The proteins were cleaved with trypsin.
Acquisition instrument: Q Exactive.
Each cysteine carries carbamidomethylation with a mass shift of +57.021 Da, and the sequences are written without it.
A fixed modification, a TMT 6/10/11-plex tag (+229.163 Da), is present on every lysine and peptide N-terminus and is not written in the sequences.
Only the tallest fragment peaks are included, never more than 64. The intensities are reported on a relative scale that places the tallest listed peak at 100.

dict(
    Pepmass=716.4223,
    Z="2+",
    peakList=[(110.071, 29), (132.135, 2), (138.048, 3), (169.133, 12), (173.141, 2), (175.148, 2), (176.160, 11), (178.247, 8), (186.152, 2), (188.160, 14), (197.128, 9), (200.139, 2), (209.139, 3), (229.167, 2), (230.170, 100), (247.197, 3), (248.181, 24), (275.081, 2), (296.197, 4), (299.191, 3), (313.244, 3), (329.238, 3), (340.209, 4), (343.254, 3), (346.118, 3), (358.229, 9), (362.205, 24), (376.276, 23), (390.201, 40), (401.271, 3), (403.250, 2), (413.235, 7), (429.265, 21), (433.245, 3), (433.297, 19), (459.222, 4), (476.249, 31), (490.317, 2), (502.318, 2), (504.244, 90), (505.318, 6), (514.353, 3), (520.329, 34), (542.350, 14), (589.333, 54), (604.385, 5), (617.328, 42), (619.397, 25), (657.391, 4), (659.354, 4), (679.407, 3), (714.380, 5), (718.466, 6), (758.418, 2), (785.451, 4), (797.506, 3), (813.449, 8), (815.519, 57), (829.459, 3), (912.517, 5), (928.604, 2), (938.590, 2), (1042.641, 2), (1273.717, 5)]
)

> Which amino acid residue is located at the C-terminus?
Residue: lysine (K).

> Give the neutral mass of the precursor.
1430.830 Da, i.e. (m/z − 1.00728) × 2.

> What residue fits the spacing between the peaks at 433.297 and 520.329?
Taking the difference yields 87.032, in agreement with serine (S), residue mass 87.032.

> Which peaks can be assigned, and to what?
y1 +K 376.276 | y2 +G 433.297 | y3 +S 520.329 | y4 +V 619.397 | y5 +V 718.466 | y6 +P 815.519 | y7 +I 928.604 | y8 +N 1042.641 | b1 +C 390.201 | b2 +N 504.244 | b3 +I 617.328 | b4 +P 714.380 | b5 +V 813.449 | b6 +V 912.517 | y3-18 502.318 | y6-18 797.506 | a1 362.205 | a2 476.249 | a3 589.333 | a5 785.451 | int PV-28 169.133 | int PV 197.128 | int PVV 296.197 | cleaved tag 230.170

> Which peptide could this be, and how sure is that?
- CNIPVVSGK (near certain)